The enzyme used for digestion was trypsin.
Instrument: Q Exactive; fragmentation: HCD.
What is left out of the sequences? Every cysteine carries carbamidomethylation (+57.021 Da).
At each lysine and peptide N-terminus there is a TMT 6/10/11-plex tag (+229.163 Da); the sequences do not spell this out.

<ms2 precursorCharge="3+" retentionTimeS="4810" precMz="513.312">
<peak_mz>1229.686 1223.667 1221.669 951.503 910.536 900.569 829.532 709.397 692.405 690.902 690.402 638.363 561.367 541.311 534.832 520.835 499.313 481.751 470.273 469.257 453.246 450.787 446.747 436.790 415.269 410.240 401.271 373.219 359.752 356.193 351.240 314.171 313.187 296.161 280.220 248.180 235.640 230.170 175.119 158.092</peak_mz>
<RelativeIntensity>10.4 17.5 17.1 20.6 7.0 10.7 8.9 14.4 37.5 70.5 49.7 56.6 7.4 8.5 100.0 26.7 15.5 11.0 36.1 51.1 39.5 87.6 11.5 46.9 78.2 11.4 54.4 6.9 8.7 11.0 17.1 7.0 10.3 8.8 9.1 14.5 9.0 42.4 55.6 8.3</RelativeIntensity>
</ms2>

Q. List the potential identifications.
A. KGGQAPAPPTR
Assignment confidence: confident

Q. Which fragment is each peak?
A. y1-NH3 at 158.092, y1 at 175.119, whole tag at 230.170, y4^2 at 235.640, internal PPT at 296.161, b3^2 at 351.240, y3-NH3 at 356.193, y3 at 373.219, b4^2 at 415.269, b5^2 at 450.787, y4-NH3 at 453.246, y4 at 470.273, b6^2 at 499.313, b7^2 at 534.832, y5 at 541.311, y6 at 638.363, y7 at 709.397, b4 at 829.532, b5 at 900.569, y10 at 951.503

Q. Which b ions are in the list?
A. b3, b4, b5, b6 and b7.

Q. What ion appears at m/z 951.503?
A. What appears at m/z 951.503 is y10, namely the last 10 residues (GGQAPAPPTR), charge 1+.